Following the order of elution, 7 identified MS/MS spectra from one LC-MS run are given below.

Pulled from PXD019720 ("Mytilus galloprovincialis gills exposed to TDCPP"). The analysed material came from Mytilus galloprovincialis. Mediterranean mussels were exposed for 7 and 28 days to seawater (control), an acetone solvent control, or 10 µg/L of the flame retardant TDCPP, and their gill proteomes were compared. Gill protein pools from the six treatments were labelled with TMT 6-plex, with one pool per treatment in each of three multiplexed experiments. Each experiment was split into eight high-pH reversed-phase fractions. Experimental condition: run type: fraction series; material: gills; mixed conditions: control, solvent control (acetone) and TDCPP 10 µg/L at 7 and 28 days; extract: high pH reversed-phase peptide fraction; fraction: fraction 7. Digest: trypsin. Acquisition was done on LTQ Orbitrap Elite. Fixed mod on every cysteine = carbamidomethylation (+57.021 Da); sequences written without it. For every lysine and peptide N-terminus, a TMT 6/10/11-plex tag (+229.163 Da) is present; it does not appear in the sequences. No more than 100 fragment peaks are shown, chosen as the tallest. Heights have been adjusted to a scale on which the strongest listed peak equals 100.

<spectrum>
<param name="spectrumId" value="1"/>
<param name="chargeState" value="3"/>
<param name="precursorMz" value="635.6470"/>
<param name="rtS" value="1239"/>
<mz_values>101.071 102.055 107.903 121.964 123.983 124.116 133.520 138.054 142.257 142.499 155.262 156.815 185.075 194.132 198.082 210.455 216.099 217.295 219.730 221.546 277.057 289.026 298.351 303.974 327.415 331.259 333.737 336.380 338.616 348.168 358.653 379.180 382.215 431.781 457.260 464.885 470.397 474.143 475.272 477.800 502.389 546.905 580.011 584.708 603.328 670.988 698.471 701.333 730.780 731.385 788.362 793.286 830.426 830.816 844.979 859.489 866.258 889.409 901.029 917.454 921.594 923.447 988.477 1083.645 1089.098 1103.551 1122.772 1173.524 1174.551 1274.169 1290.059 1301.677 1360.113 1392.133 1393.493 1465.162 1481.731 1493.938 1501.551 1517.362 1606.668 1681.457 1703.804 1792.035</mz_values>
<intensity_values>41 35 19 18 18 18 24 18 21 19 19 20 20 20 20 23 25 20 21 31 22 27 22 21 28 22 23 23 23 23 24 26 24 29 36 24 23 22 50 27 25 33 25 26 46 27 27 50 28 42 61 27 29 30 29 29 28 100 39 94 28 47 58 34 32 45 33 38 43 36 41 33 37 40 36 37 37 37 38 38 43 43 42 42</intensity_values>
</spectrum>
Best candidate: ASSQQGEVTSQSSHSR
Probability correct: 0.90
Mods: only the fixed ones | Chemical formula: C72[13C]4H126N25[15N]O31 | Intensity explained: 24% | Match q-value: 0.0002
Peak identities: y8+ 889.409; b7+ 917.454; y7+ 788.362; y9+ 988.477; y6+ 701.333; b3+ 475.272; b4+ 603.328; y11+ 1174.551; b5+ 731.385; immonium Q 101.071; b3-H2O+ 457.260; immonium E 102.055

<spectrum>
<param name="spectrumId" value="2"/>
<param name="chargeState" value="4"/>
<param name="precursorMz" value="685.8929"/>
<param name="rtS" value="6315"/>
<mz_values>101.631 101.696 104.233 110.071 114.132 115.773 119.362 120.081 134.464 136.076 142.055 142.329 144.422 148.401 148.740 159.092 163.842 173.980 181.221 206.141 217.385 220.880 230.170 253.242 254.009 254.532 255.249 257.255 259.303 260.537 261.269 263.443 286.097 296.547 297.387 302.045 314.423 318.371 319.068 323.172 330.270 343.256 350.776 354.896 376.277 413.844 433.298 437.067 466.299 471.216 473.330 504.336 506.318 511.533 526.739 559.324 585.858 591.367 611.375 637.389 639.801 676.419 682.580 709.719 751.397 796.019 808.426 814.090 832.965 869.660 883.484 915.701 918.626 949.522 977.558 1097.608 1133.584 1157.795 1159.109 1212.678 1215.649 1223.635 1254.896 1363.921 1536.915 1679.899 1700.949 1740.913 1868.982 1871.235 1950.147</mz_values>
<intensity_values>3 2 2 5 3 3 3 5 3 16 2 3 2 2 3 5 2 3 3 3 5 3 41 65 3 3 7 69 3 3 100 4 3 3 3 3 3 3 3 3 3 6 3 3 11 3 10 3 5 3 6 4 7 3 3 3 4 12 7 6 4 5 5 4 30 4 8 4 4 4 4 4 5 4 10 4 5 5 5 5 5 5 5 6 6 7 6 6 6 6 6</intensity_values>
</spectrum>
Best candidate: MKGSDISNKDLICSAGK
Probability correct: 0.90
Mods: only the fixed ones | Chemical formula: C106[13C]16H210N26[15N]4O35S2 | Intensity explained: 17% | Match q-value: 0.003 | Species: Mytilus galloprovincialis
Peak identities: tag ion 230.170; y5+ 751.397; y4+ 591.367; y1+ 376.277; b5+ 977.558; y2+ 433.298; y3+ 504.336

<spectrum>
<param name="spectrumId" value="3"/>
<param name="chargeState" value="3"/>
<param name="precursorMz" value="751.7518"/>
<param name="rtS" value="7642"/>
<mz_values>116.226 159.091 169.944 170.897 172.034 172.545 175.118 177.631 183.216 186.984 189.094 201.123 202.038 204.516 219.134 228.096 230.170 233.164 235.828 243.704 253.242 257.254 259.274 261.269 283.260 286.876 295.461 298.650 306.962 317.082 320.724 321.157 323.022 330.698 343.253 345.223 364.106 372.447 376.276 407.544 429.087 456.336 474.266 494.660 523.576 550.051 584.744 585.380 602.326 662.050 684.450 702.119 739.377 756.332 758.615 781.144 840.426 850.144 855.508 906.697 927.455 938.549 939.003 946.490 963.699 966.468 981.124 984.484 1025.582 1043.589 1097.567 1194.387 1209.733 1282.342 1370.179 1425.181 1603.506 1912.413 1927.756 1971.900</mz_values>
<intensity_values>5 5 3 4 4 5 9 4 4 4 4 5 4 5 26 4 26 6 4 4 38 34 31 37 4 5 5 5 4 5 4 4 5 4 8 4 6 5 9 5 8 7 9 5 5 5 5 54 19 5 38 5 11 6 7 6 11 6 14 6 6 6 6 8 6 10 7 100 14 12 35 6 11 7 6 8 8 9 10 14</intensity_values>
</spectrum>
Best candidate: ILEVNGTSLIGSTHQEAVR
Probability correct: 0.99
Mods: only the fixed ones | Chemical formula: C94[13C]4H166N27[15N]O32 | Intensity explained: 46% | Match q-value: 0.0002 | Species: Mytilus galloprovincialis
Peak identities: y9+ 984.484; b3+ 585.380; b4+ 684.450; y10+ 1097.567; tag ion 230.170; y5+ 602.326; b6+ 855.508; b8-H2O+ 1025.582; b8+ 1043.589; y7+ 840.426; y6+ 739.377; y9-H2O+ 966.468; y4+ 474.266; y1+ 175.118; b16-NH3++ 946.490; b1+ 343.253; b2+ 456.336; y8+ 927.455; b7-H2O+ 938.549; int. SL 201.123; y3+ 345.223

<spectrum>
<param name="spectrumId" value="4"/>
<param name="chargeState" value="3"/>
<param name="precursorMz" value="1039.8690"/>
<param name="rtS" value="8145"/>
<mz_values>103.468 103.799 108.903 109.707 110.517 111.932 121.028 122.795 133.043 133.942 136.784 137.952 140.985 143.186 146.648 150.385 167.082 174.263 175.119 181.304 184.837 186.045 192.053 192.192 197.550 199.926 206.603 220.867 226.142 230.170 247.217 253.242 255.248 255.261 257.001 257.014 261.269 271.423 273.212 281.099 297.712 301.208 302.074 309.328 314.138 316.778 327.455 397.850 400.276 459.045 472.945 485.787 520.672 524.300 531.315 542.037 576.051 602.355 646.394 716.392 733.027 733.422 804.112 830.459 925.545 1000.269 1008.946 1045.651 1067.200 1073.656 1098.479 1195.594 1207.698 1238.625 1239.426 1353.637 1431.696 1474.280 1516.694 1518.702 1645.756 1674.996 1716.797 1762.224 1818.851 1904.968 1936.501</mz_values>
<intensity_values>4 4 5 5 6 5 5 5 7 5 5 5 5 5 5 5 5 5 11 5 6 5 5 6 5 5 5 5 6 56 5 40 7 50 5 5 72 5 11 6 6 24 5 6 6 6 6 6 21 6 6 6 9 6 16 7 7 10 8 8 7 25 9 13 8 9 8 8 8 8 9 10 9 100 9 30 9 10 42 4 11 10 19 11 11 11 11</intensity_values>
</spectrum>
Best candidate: AVMANKPMTAQYDGYTSCPLITAR
Probability correct: 0.90
Mods: only the fixed ones | Chemical formula: C130[13C]8H223N33[15N]2O40S3 | Intensity explained: 35% | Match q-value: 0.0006
Peak identities: y11+ 1238.625; tag ion 230.170; y13+ 1516.694; y12+ 1353.637; b1+ 301.208; b2+ 400.276; b3+ 531.315; y7+ 830.459; a1+ 273.212; y1+ 175.119; b4+ 602.355; b6+ 1073.656; b5+ 716.392; immonium C(cam) 133.043

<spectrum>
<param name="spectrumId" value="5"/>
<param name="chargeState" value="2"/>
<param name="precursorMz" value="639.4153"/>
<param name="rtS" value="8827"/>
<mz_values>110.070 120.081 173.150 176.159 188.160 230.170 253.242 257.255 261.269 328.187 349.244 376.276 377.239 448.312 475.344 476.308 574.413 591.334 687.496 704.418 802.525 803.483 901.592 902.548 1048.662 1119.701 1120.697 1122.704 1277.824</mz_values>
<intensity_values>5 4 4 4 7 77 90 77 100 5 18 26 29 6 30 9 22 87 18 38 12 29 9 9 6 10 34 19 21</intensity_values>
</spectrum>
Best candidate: FVDIVVK
Probability correct: 0.99
Mods: only the fixed ones | Chemical formula: C56[13C]8H106N10[15N]2O14 | Intensity explained: 56% | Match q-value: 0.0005
Peak identities: b3+ 591.334; tag ion 230.170; b4+ 704.418; y2+ 475.344; b5+ 803.483; b1+ 377.239; y1+ 376.276; y3+ 574.413; precursor+ 1277.824; y4+ 687.496; a1+ 349.244; y5+ 802.525; b2+ 476.308; y6+ 901.592; b6+ 902.548; a2+ 448.312; int. VDI 328.187; immonium F 120.081

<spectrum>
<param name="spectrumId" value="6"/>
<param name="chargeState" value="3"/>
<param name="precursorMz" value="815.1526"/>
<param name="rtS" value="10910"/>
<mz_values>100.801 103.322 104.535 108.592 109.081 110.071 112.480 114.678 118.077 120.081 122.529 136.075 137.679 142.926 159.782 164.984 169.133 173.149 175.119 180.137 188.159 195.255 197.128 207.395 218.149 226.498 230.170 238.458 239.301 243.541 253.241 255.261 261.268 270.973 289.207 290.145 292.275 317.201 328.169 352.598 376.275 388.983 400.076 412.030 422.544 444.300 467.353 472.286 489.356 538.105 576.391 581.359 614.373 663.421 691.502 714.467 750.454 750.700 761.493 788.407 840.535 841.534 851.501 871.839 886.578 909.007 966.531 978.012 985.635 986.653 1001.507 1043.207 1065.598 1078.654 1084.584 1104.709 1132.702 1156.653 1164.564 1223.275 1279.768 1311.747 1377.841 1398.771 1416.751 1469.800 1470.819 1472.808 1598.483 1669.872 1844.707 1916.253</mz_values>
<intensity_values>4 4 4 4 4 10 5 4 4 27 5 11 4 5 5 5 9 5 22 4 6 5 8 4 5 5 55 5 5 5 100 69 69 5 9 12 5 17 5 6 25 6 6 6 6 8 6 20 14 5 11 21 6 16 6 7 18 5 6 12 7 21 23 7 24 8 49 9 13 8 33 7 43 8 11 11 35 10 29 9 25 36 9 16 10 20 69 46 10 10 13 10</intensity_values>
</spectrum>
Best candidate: KIADVFFVVDTSSSLK
Probability correct: 0.99
Mods: only the fixed ones | Chemical formula: C105[13C]12H190N21[15N]3O31 | Intensity explained: 31% | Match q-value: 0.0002
Peak identities: tag ion 230.170; y7+ 966.531; y8+ 1065.598; y10+ 1311.747; b6+ 1132.702; immonium F 120.081; b7+ 1279.768; y1+ 376.275; b4+ 886.578; y6+ 851.501; y5+ 750.454; y4+ 663.421; y2+ 489.356; b5+ 985.635; y3+ 576.391; a6+ 1104.709

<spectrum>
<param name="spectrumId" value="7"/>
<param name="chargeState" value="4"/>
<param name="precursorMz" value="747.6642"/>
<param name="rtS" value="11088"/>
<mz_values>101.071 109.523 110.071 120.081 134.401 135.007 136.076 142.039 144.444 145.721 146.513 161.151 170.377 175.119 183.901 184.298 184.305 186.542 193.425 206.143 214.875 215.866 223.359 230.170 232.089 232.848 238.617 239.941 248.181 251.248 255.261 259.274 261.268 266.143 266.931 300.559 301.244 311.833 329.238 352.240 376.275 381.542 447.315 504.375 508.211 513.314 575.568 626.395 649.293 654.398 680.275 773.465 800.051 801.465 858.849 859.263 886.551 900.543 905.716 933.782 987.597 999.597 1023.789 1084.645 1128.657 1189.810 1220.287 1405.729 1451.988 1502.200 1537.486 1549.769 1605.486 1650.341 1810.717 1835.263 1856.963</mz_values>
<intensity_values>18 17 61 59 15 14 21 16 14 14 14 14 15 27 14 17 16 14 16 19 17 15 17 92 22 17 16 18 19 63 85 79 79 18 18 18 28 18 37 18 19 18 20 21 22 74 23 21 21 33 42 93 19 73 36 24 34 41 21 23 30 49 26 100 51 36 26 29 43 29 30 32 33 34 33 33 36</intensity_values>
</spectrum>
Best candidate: VPVEFVVQHNENANPPTLFLPLQR
Probability correct: 0.99
Mods: only the fixed ones | Chemical formula: C135[13C]4H216N35[15N]O37 | Intensity explained: 36% | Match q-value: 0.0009 | Species: Mytilus galloprovincialis
Peak identities: y9+ 1084.645; y6+ 773.465; tag ion 230.170; y4+ 513.314; b5+ 801.465; immonium H 110.071; immonium F 120.081; b7+ 999.597; b6+ 900.543; b1+ 329.238; y7+ 886.551; b4+ 654.398; y8+ 987.597; a1+ 301.244; y1+ 175.119; y5+ 626.395; immonium Q 101.071